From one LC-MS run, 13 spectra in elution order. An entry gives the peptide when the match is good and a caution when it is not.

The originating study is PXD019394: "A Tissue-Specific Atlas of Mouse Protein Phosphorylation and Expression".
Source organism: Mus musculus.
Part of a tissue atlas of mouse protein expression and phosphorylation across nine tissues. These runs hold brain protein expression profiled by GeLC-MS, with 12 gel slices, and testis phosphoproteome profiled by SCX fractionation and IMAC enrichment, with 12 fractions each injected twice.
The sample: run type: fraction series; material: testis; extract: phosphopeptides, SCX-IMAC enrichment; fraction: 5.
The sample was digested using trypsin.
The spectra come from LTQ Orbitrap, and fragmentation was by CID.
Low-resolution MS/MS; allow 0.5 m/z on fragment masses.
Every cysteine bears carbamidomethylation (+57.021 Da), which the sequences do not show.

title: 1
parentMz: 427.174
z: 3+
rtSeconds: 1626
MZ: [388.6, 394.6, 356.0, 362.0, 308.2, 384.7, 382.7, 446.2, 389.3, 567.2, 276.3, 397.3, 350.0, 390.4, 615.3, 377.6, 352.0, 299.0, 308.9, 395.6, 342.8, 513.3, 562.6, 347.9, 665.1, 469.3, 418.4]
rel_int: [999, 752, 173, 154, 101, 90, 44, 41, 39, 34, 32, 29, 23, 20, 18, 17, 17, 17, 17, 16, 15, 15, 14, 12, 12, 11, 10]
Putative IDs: {"SS[+79.9663]RSS[+79.9663]PELTR": "weak", "S[+79.9663]SRSS[+79.9663]PELTR": "very weak", "SS[+79.9663]RS[+79.9663]SPELTR": "very weak", "S[+79.9663]SRS[+79.9663]SPELTR": "very weak"}
Localization is not certain.
Peaks accounted for under the best match:
y2 276.3
y5(2+) 308.2
y6-18(2+) 382.7
y3 389.3
prec-98(3+) 394.6
b7-98(2+) 397.3
b7(2+) 446.2
b5-98 567.2

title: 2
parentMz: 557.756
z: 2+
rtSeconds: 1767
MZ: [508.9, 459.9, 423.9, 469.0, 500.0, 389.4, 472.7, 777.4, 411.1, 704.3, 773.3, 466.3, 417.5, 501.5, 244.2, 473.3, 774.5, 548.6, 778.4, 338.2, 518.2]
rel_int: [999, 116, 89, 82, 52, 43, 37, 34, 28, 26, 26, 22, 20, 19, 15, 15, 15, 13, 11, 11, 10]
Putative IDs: {"LGS[+79.9663]PIRS[+79.9663]PK": "very strong"}
Peaks accounted for:
y2 244.2
y6(2+) 389.4
y3 411.1
y7-98(2+) 423.9
y7(2+) 472.7
prec-98(2+) 508.9
b6 704.3
b7-98 773.3
b7-98 M+1 774.5
y6 777.4
y6 M+1 778.4

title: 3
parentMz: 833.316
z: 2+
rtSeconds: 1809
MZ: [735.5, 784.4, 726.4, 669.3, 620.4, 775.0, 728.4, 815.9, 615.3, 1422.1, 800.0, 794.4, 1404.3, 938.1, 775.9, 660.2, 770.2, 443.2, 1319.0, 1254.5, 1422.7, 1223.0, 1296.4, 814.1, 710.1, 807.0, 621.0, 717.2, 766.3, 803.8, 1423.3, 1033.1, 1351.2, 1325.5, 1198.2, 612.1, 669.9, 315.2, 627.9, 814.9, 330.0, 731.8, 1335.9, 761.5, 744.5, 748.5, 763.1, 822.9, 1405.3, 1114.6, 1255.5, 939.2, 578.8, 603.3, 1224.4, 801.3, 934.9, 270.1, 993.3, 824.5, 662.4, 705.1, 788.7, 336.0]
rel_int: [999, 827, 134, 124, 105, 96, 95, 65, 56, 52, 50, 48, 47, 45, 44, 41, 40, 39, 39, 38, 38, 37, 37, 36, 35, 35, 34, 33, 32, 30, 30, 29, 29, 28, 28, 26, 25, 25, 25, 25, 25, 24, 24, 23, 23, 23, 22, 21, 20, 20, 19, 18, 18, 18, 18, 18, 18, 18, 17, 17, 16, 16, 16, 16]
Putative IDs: {"TET[+79.9663]S[+79.9663]EDDLGDKAPK": "moderate", "T[+79.9663]ETS[+79.9663]EDDLGDKAPK": "very weak"}
Localization is not certain.
Peaks accounted for under the best match:
y3 315.2
y4 443.2
y6 615.3
y12-98(2+) 669.3
y7 728.4
prec-98(2+) 784.4
b7 938.1
b7 M+1 939.2
y11 1254.5
y11 M+1 1255.5
b12-18 1404.3
b12-18 M+1 1405.3

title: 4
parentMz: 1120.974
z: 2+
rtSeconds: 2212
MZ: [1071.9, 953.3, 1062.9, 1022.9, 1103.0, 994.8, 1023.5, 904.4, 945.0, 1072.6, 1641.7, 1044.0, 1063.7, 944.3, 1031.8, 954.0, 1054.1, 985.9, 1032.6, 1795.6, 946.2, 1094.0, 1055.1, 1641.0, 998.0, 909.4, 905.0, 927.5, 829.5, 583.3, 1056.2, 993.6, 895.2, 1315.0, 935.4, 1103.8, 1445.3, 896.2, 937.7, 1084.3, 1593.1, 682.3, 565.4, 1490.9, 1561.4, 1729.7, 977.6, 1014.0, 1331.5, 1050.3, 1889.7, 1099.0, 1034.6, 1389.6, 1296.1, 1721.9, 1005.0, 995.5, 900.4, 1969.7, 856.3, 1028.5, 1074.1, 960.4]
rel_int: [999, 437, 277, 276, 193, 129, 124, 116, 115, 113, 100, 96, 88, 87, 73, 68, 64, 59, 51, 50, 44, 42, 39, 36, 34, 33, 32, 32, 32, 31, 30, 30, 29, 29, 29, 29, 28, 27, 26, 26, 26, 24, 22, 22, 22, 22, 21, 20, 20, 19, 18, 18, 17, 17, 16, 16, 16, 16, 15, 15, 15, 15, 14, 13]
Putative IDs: {"GPT[+79.9663]PS[+79.9663]PVNEQSSAFVHSSPR": "weak", "GPTPS[+79.9663]PVNEQSS[+79.9663]AFVHSSPR": "very weak", "GPT[+79.9663]PSPVNEQSS[+79.9663]AFVHSSPR": "very weak", "GPTPS[+79.9663]PVNEQS[+79.9663]SAFVHSSPR": "very weak"}
Localization is not certain.
Peaks accounted for under the best match:
y5 583.3
y6 682.3
y7 829.5
y17-98(2+) 904.4
y17-18(2+) 944.3
y17(2+) 953.3
y18-98(2+) 994.8
y18(2+) 1044.0
prec-98(2+) 1071.9
y12 1331.5
y15 1641.7
b16 1795.6

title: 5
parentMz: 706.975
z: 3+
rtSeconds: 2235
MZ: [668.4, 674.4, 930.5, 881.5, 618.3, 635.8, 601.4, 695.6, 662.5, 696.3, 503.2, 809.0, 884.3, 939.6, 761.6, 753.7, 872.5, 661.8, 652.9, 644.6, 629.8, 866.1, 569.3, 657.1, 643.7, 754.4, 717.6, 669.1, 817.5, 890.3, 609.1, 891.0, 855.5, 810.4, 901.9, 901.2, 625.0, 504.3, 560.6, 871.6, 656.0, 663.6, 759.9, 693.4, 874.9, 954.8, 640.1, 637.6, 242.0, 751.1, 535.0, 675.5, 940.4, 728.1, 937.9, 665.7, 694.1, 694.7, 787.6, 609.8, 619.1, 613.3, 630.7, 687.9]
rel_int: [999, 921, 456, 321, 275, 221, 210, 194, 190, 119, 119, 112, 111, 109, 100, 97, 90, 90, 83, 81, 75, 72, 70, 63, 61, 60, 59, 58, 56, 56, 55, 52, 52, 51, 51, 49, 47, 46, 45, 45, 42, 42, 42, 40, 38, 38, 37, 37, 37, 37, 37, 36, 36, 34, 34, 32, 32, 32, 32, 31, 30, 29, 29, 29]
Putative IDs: {"LQEELDRS[+79.9663]PS[+79.9663]SVDGSAIR": "moderate", "LQEELDRS[+79.9663]PSS[+79.9663]VDGSAIR": "very weak", "LQEELDRSPS[+79.9663]S[+79.9663]VDGSAIR": "very weak"}
Localization is not certain.
Peaks accounted for under the best match:
b2 242.0
y5 503.2
y5 M+1 504.3
y11-98(2+) 569.3
b5 613.3
y6 or y11(2+) 618.3
b11-98(2+) 652.9
prec-98(3+) 674.4
y12(2+) 696.3
y13(2+) 753.7
b13-98(2+) 759.9
y14-98(2+) 761.6
b13(2+) 809.0
y14(2+) 810.4
y15(2+) 874.9
b7 884.3
y16-18(2+) 930.5
y16(2+) 939.6

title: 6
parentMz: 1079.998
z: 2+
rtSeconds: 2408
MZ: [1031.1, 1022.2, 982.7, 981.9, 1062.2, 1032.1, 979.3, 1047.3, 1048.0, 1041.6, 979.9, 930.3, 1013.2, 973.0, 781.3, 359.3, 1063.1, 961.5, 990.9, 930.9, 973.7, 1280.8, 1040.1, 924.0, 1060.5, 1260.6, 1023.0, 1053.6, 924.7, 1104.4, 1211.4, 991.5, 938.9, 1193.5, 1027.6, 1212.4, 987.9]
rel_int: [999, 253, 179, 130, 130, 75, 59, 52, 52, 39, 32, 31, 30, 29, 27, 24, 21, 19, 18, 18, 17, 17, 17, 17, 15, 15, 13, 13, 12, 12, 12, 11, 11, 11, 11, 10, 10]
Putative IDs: {"SPQVLSSSLGVRS[+79.9663]PTGS[+79.9663]PSR": "moderate", "SPQVLSSSLGVRS[+79.9663]PT[+79.9663]GSPSR": "very weak", "SPQVLSSSLGVRS[+79.9663]PTGSPS[+79.9663]R": "very weak"}
Localization is not certain.
Peaks accounted for under the best match:
y3 359.3
y7 781.3
y8-18 930.3
prec-98(2+) 1031.1
b13-98 1280.8

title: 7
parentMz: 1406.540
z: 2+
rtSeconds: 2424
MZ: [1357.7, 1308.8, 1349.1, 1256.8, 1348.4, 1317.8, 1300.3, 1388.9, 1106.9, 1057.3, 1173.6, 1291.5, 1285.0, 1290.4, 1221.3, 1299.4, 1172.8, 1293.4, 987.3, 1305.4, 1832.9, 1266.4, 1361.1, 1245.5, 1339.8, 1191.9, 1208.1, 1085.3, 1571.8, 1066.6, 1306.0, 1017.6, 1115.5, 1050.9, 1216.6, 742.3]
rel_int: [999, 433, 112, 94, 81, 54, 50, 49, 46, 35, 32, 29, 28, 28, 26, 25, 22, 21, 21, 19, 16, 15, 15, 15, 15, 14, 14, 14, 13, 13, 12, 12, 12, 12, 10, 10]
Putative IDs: {"SDVS[+79.9663]DQEEDEES[+79.9663]ERCPVSINLSK": "weak", "S[+79.9663]DVSDQEEDEES[+79.9663]ERCPVSINLSK": "very weak"}
Localization is not certain.
Peaks accounted for under the best match:
b9-98 987.3
y9 1017.6
a9 1057.3
y19(2+) 1172.8
y10 1173.6
b11-98 1245.5
y21-98(2+) 1256.8
prec-98(2+) 1357.7

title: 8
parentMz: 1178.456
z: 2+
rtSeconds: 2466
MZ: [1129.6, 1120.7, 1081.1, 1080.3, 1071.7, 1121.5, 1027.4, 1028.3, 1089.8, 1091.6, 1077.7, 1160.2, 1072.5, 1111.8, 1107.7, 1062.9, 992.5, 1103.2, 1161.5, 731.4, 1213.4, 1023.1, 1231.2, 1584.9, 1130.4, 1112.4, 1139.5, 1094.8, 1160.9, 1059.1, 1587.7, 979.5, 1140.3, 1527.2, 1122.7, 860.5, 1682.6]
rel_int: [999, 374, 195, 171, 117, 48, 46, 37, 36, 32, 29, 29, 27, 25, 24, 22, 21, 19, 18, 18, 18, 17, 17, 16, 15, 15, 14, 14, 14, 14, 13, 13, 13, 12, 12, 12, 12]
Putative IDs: {"DSGNWDTS[+79.9663]GSELS[+79.9663]EGELEKR": "very weak", "DSGNWDTSGS[+79.9663]ELS[+79.9663]EGELEKR": "very weak", "DSGNWDT[+79.9663]SGSELS[+79.9663]EGELEKR": "very weak", "DS[+79.9663]GNWDTSGSELS[+79.9663]EGELEKR": "very weak"}
Localization is not certain.
Peaks accounted for under the best match:
y6 731.4
y7 860.5
y8 1027.4
y8 M+1 1028.3
y19-98(2+) 1071.7
y18(2+) 1077.7
b19(2+) 1091.6
y19(2+) 1120.7
prec-98(2+) 1129.6

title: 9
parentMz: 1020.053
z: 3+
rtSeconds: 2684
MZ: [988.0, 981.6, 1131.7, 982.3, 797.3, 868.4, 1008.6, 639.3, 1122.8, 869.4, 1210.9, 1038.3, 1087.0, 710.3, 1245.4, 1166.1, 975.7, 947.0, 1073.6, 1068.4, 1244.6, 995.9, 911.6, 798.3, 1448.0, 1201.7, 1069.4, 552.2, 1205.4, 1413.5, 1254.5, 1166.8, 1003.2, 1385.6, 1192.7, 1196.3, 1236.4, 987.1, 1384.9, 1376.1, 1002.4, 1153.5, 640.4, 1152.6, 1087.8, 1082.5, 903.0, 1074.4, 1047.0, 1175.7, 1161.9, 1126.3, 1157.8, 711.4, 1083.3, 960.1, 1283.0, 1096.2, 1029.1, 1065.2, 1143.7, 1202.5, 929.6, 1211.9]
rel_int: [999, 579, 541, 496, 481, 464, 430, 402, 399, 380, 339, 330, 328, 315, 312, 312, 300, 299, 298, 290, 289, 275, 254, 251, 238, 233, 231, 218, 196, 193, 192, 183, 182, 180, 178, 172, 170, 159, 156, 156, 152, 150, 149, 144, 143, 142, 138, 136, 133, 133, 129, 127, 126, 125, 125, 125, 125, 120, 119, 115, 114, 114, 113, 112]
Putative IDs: {"DSQDTS[+79.9663]AEQS[+79.9663]DHDDEVASLASASGGFGSK": "very weak", "DS[+79.9663]QDTSAEQS[+79.9663]DHDDEVASLASASGGFGSK": "very weak", "DSQDT[+79.9663]SAEQS[+79.9663]DHDDEVASLASASGGFGSK": "very weak", "DS[+79.9663]QDTS[+79.9663]AEQSDHDDEVASLASASGGFGSK": "very weak"}
Localization is not certain.
Peaks accounted for under the best match:
y6 552.2
y7 639.3
y7 M+1 640.4
y8 710.3
y8 M+1 711.4
y9 797.3
y9 M+1 798.3
y10 868.4
b16-98(2+) 911.6
y20-98(2+) or b16(2+) 960.1
y11 981.6
b17(2+) 995.9
y20(2+) 1008.6
b19-98(2+) 1047.0
y12 1068.4
y12 M+1 1069.4
b20-98(2+) 1082.5
b19-18(2+) 1087.0
b19(2+) 1096.2
b20(2+) 1131.7
b21-18(2+) 1166.1
b22(2+) 1210.9
b27(2+) 1413.5

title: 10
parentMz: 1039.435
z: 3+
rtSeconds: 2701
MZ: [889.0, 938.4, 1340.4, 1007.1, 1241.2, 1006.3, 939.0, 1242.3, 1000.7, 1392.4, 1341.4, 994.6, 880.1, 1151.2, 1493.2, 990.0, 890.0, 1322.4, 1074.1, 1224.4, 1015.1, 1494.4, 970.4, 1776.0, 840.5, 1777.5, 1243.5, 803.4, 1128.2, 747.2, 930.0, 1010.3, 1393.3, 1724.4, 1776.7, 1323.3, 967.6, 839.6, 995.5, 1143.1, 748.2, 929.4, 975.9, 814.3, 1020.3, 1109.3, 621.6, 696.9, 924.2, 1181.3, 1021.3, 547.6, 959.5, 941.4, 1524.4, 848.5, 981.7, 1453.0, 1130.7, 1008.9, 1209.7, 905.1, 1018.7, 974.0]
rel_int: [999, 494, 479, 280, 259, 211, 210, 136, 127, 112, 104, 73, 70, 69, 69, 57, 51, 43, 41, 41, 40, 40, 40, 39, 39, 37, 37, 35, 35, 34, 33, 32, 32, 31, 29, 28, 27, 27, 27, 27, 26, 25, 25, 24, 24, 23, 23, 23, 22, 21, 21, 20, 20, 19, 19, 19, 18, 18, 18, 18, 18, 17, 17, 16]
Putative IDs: {"NKDS[+79.9663]ASDTASAIVPSVTPSVDSDDES[+79.9663]FSK": "very weak", "NKDSAS[+79.9663]DTASAIVPSVTPSVDSDDES[+79.9663]FSK": "very weak", "NKDS[+79.9663]ASDTASAIVPSVTPSVDS[+79.9663]DDESFSK": "very weak", "NKDSAS[+79.9663]DTASAIVPSVTPSVDS[+79.9663]DDESFSK": "very weak"}
Localization is not certain.
Peaks accounted for under the best match:
y13(2+) 747.2
y16(2+) 889.0
y17(2+) 938.4
b9 970.4
prec-98(3+) 1007.1
y20(2+) 1074.1
b11 1128.2
b12-17 1224.4
b12 1241.2
b12 M+1 1242.3
b13-18 1322.4
b13 1340.4
b13 M+1 1341.4
y12 1392.4
y16 1776.7
y17-98 1777.5

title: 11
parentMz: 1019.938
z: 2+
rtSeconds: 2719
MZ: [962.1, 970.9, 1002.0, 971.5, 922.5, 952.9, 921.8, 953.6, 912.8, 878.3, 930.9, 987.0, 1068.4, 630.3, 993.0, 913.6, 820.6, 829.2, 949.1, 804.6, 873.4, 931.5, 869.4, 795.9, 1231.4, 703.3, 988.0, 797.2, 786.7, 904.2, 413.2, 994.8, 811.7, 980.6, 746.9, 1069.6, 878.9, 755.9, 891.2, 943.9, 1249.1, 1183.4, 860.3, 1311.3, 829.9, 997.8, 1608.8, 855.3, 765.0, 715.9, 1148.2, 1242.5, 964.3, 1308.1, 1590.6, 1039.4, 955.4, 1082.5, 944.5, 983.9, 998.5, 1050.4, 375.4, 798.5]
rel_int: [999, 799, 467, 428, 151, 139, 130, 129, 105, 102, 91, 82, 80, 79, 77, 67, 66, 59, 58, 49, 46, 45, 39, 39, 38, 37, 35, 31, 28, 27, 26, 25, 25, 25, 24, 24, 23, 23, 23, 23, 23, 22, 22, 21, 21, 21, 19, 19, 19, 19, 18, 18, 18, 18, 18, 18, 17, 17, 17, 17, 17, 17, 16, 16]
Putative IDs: {"WPFSGKTSPSS[+79.9663]S[+79.9663]PASLSR": "weak", "WPFSGKTS[+79.9663]PSSS[+79.9663]PASLSR": "very weak", "WPFSGKTSPS[+79.9663]SS[+79.9663]PASLSR": "very weak"}
Localization is not certain.
Peaks accounted for under the best match:
b3-18 413.2
y6 630.3
b6 703.3
y15-98(2+) 755.9
y7 797.2
b7 804.6
b8-18 873.4
y16(2+) or y17-98(2+) 878.3
b8 891.2
y9-98 953.6
prec-98(2+) 970.9
y10-98 1050.4
b11 1242.5

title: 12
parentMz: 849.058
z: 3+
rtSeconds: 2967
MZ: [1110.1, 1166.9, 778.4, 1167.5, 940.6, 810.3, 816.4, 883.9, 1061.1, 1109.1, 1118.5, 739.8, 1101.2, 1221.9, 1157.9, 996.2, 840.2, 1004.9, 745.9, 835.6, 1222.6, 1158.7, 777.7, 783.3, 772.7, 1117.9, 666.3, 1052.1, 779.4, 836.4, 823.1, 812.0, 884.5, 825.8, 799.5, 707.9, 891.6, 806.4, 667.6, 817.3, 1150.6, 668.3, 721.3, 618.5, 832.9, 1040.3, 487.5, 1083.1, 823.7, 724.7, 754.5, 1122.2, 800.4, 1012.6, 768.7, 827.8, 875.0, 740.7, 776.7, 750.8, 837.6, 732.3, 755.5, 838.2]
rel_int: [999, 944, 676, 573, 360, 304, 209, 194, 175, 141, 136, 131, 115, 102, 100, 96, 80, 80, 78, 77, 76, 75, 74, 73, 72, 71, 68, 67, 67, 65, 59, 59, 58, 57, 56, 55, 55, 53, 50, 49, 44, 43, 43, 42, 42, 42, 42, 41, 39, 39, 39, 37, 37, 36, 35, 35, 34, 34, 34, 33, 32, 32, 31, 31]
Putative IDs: {"LVNPLELGNSS[+79.9663]SQDEITT[+79.9663]PSRK": "very weak", "LVNPLELGNSSS[+79.9663]QDEITT[+79.9663]PSRK": "very weak", "LVNPLELGNS[+79.9663]SSQDEITT[+79.9663]PSRK": "very weak", "LVNPLELGNSS[+79.9663]SQDEITTPS[+79.9663]RK": "very weak"}
Localization is not certain.
Peaks accounted for under the best match:
b6 666.3
y5 668.3
y20(3+) 778.4
prec-98(3+) 816.4
b16-98(2+) 840.2
y15(2+) 883.9
y16(2+) 940.6
y17-18(2+) 996.2
y17(2+) 1004.9
y18-98(2+) 1012.6
y19-98(2+) 1061.1
y19-18(2+) 1101.2
y19(2+) 1110.1
y20-98(2+) 1118.5
y20(2+) 1166.9

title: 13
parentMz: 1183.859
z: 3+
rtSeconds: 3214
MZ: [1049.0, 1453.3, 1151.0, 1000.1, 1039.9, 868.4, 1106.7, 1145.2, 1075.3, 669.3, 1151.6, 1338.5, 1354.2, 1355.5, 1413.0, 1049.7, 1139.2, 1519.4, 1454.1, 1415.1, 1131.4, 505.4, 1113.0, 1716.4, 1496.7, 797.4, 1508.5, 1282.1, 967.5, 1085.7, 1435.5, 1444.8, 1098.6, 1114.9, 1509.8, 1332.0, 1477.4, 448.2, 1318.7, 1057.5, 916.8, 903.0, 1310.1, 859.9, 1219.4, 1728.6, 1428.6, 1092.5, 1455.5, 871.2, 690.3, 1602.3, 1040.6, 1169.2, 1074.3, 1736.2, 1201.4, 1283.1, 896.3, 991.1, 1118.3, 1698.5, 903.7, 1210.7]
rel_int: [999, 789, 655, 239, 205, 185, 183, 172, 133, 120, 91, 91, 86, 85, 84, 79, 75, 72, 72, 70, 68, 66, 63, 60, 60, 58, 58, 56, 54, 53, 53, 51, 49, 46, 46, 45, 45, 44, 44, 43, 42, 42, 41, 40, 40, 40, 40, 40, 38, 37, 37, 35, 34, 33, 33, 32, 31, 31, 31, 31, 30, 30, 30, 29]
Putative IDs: {"LS[+79.9663]EEGQEDSGPEDPPS[+79.9663]PPTGTLTTAVQPFHLR": "weak", "LSEEGQEDS[+79.9663]GPEDPPS[+79.9663]PPTGTLTTAVQPFHLR": "very weak"}
Localization is not certain.
Peaks accounted for under the best match:
y5 669.3
y6 797.4
y16(2+) 868.4
y7 896.3
y17-98(2+) 903.0
y8 967.5
y19-98(2+) 1000.1
y19-18(2+) 1039.9
y19(2+) 1049.0
y20-98(2+) 1057.5
b20-18(2+) or b20-17(2+) 1075.3
y20(2+) 1106.7
prec-98(3+) 1151.0
b12 1338.5
b13-98 1355.5
y27-98(2+) 1428.6
b13-18 1435.5
b13 1453.3
b13 M+1 1454.1
b16-98 1716.4